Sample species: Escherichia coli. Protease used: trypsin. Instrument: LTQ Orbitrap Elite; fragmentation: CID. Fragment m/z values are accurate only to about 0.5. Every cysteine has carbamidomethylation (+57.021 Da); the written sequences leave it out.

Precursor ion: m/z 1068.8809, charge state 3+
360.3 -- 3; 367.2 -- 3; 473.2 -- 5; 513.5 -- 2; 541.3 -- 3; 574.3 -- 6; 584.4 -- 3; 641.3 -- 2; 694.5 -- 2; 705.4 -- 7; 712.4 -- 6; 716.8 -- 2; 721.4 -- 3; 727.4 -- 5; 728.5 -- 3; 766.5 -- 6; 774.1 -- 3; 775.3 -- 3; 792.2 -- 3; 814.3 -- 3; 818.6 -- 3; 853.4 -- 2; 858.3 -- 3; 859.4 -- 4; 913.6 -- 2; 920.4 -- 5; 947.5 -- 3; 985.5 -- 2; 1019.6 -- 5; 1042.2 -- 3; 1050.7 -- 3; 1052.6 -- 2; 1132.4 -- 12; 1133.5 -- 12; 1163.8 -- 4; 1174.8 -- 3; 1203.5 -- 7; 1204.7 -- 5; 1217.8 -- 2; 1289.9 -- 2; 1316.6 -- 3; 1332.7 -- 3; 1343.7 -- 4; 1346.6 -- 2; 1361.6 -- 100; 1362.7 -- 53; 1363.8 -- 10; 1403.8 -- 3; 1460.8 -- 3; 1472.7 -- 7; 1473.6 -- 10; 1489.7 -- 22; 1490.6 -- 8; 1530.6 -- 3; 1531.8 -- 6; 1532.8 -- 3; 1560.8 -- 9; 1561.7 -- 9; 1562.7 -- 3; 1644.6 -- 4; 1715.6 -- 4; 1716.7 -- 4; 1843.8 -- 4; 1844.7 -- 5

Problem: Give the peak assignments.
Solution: 473.2 [y4+]; 574.3 [y5+]; 705.4 [y6+]; 947.5 [y8+]; 1361.6 [y12+]; 1489.7 [y13+]; 1560.8 [y14+]; 792.2 [b7+]; 920.4 [b8+]; 1132.4 [b10+]; 1203.5 [b11+]; 1531.8 [b14+]; 766.5 [b14++]; 1644.6 [b15+]; 858.3 [b16++]; 1843.8 [b17+]; 1343.7 [y12-H2O+]; 775.3 [b7-NH3+]; 1204.7 [b11+ iso1]; 1362.7 [y12+ iso1]; 1490.6 [y13+ iso1]; 1532.8 [b14+ iso1]; 1561.7 [y14+ iso1]; 1844.7 [b17+ iso1]

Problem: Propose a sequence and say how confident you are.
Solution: NTNFEDAKVLAEQALAQPTTDELMTLVNK
Match confidence: very high, 99%

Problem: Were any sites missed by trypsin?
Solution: 1, C-terminal to K8.

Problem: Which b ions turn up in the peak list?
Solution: b7, b8, b10, b11, b14, b15, b16 and b17.

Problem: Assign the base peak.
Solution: m/z 1361.6 = y12+; the last 12 residues (PTTDELMTLVNK), charge 1+.